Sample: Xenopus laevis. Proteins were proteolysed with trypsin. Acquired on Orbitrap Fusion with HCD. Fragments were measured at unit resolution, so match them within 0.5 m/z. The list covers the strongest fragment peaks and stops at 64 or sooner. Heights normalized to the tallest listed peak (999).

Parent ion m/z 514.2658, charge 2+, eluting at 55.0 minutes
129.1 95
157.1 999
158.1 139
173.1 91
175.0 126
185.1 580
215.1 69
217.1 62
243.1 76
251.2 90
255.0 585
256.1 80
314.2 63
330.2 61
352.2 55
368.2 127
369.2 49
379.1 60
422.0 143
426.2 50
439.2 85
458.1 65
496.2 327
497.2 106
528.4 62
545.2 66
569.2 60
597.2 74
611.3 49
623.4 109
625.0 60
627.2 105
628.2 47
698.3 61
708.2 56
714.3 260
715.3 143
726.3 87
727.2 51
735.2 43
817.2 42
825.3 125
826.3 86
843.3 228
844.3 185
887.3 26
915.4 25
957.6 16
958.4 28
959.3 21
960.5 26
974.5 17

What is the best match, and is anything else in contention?
* ALESMGALHV - high

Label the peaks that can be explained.
ion	m/z
a2	157.1
b2	185.1
y2	255.0
y3	368.2
y4	439.2
y5	496.2
y5 iso1	497.2
y6	627.2
y6 iso1	628.2
y7	714.3
y7 iso1	715.3
y8-H2O	825.3
y8	843.3

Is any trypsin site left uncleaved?
The peptide contains none.

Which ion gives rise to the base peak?
The peak at m/z 157.1 is assigned to a2, which represents the first 2 residues (AL), charge 1+, minus CO.